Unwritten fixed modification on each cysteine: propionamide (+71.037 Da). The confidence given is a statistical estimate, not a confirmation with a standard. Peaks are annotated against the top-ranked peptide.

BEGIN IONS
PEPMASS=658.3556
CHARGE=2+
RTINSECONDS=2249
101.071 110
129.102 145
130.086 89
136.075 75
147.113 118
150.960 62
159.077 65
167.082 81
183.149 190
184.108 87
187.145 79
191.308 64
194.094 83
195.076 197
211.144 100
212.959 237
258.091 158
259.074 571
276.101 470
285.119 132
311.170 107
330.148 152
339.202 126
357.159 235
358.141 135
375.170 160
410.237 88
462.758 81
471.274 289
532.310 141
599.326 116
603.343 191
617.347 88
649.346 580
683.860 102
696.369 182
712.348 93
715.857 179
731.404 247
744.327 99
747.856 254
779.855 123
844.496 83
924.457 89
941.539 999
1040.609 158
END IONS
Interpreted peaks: y1 at 147.11; y5 at 532.31; y6 at 603.34; y7 at 731.40; y8 at 844.50; y9 at 941.54; y9++ at 471.27; y10 at 1040.61; b2 at 276.10; b3 at 375.17; y1-H2O at 129.10; y1-NH3 at 130.09; y9-NH3++ at 462.76; b2-H2O at 258.09; b2-NH3 at 259.07; b3-CH4SO at 311.17; b3-H2O at 357.16; b3-NH3 at 358.14; b9-H2O at 924.46; a1 at 101.07; precursor-H2O++ at 649.35; internal AS at 159.08; internal PL-CO at 183.15; internal PL at 211.14; internal PLQ at 339.20; internal PLQA at 410.24
Rank 1: QM(ox)VPLQASAQVK
Estimated confidence: confident
Formula: C56H98N16O18S
Theoretical neutral mass: 1314.6966 Da
Explained intensity: 70%
Protein: Solute carrier family 22 member 6 (SLC22A6, Q864Z3)
Species: Bos taurus

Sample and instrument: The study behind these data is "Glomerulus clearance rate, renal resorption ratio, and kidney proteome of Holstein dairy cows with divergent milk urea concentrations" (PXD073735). This sample is of Bos taurus origin. Recorded for this sample: strain: German Holstein; material: kidney cortex and medulla; medium: total mixed ration, 15% crude protein. Proteins were proteolysed with trypsin. The mass spectrometer used for acquisition was Q Exactive HF.